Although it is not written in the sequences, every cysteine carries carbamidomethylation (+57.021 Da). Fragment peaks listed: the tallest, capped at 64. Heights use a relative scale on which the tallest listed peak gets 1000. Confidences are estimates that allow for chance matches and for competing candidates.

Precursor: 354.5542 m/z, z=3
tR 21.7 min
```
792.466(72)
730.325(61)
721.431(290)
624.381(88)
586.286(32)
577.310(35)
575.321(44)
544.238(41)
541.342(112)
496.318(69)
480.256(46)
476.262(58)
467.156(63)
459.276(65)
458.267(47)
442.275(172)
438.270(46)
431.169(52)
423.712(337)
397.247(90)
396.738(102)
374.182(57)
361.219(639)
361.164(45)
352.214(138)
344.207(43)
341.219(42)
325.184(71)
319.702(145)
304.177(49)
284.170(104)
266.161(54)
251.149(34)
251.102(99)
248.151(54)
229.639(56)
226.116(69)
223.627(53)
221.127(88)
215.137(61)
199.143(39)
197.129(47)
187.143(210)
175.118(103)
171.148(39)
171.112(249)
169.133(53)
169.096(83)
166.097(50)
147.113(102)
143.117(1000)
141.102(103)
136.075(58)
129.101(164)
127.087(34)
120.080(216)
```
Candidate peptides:
* AVVAPQVIHK (very high)
Formula: C49H84N14O12
Theoretical neutral mass: 1060.6393 Da
Error: +1.4 ppm
Intensity explained: 57%
Bonds covered: 8 of 9
Protein: Tudor domain-containing protein (smr-1, Q95Y51)
Taxon: Caenorhabditis elegans
Matched peaks:
147.11: y1+ +K
284.17: y2+ +H
397.25: y3+ +I
496.32: y4+ +V
624.38: y5+ +Q
721.43: y6+ +P
361.22: y6++
792.47: y7+ +A
396.74: y7++
171.11: b2+ +AV
341.22: b4+ +VA
438.27: b5+ +P
458.27: b9++
129.10: y1-H2O+
266.16: y2-H2O+
304.18: y5-NH3++
143.12: a2+
141.10: internal AP-CO
169.10: internal AP
171.15: internal VV-CO
199.14: internal VV
226.12: internal PQ
251.15: internal IH
325.18: internal PQV

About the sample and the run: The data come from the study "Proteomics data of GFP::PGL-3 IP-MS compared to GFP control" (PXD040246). The sample derives from Caenorhabditis elegans. The enzyme used for digestion was trypsin. Precursors were fragmented using HCD; instrument: Orbitrap Exploris 480.